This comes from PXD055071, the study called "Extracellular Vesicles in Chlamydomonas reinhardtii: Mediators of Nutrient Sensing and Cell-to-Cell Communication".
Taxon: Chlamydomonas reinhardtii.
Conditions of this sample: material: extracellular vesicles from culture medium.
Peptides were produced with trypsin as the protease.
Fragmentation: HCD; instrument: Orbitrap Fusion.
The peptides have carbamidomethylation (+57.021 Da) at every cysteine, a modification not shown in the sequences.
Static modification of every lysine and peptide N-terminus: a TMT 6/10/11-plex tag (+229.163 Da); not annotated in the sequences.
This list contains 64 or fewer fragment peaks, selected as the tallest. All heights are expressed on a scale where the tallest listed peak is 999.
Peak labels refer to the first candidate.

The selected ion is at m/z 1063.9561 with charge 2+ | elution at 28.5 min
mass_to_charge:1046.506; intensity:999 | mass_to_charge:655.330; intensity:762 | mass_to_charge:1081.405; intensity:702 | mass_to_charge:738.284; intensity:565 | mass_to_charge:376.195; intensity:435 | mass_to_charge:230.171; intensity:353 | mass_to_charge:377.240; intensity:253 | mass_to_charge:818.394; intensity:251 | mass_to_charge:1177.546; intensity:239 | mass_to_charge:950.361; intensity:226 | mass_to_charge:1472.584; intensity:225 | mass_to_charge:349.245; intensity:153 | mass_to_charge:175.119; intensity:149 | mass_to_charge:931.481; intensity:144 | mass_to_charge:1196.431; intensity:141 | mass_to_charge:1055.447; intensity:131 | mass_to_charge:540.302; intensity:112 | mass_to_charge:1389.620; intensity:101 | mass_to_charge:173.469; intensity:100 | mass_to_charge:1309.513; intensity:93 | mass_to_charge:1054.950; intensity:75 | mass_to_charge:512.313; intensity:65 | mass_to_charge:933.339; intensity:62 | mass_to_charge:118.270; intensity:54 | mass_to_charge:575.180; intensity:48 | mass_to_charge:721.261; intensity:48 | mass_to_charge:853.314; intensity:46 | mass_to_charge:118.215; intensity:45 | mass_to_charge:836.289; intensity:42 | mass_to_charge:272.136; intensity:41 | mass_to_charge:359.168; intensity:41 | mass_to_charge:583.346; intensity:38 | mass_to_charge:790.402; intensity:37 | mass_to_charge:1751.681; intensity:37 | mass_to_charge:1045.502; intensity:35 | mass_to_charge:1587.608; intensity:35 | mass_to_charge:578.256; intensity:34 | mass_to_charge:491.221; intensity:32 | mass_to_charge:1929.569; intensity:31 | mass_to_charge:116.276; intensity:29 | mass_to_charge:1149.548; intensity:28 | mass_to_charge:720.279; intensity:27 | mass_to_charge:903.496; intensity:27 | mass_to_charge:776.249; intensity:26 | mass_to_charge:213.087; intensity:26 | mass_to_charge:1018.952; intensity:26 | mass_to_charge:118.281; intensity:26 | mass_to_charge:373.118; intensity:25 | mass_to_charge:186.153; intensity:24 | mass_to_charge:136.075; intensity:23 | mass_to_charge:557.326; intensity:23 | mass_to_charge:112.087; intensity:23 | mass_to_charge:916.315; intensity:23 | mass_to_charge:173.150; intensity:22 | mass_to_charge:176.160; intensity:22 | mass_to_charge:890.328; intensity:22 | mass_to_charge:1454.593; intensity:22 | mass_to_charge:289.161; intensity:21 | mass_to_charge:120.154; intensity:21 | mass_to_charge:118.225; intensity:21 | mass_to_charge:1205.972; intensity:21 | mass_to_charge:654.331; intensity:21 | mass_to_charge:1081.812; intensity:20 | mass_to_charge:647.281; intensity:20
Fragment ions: 175.119 y1; 289.161 y2; 376.195 y3; 491.221 y4; 578.256 y5; 738.284 y6; 853.314 y7; 950.361 y8; 1081.405 y9; 1196.431 y10; 1309.513 y11; 1472.584 y12; 1587.608 y13; 377.240 b1; 540.302 b2; 655.330 b3; 818.394 b4; 931.481 b5; 1046.506 b6; 1177.546 b7; 1389.620 b9; 272.136 y2-NH3; 359.168 y3-NH3; 720.279 y6-H2O; 721.261 y6-NH3; 836.289 y7-NH3; 933.339 y8-NH3; 349.245 a1; 512.313 a2; 790.402 a4; 1149.548 a7; 1054.950 precursor-H2O 2+; 1055.447 precursor-NH3 2+; 213.087 int. PD; 373.118 int. PDC; 575.180 int. PDCSD; 112.087 imm. R-NH3; 136.075 imm. Y; 230.171 intact tag
Call: FYDYLDMPDCSDSNR 0.99
Modified residues: only the fixed ones
Theoretical neutral mass: 2125.8924 Da
Share of listed intensity explained: 90%
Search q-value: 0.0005
Protein's organism: Chlamydomonas reinhardtii
Measured neutral mass: 2125.898 Da
Residues the ladder does not order: none